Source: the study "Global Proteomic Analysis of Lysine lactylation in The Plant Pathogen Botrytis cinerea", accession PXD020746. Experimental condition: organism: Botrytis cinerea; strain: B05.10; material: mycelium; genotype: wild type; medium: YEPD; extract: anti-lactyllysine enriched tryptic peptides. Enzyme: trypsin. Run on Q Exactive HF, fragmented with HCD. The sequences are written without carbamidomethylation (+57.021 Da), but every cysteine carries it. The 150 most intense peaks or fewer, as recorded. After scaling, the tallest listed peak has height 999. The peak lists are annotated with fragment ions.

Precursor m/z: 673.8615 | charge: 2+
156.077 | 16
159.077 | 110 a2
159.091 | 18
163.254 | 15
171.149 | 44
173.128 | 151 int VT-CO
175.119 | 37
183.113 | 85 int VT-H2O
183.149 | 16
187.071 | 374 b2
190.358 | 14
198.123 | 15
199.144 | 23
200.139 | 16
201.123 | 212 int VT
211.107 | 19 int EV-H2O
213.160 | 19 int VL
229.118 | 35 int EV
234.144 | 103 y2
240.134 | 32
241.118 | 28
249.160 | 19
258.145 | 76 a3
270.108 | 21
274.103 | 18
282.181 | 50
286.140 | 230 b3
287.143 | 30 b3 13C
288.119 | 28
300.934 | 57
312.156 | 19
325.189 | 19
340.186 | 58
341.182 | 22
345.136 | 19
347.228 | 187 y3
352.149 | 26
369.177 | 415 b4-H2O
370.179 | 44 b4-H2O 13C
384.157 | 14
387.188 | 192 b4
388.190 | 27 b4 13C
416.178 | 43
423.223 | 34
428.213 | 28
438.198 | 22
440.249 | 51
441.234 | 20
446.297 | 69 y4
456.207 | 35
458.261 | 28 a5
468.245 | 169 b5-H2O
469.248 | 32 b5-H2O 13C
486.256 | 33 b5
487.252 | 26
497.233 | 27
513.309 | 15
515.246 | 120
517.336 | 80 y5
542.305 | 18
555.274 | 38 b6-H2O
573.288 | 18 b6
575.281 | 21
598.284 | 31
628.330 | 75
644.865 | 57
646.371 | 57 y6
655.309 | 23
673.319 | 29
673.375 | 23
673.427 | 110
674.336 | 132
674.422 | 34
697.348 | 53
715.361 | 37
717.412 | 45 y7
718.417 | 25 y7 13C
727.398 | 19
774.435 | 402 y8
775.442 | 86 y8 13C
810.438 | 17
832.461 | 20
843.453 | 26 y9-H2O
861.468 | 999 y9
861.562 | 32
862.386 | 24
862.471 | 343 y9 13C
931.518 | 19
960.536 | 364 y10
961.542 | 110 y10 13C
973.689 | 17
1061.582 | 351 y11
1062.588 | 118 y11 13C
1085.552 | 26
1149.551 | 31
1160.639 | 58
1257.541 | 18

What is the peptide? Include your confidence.
GEVTVSGAEAVLSK
Conf.: almost certain
Other possibilities: -

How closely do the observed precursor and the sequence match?
The deviation from the calculated m/z of 673.8617 is -0.3 ppm.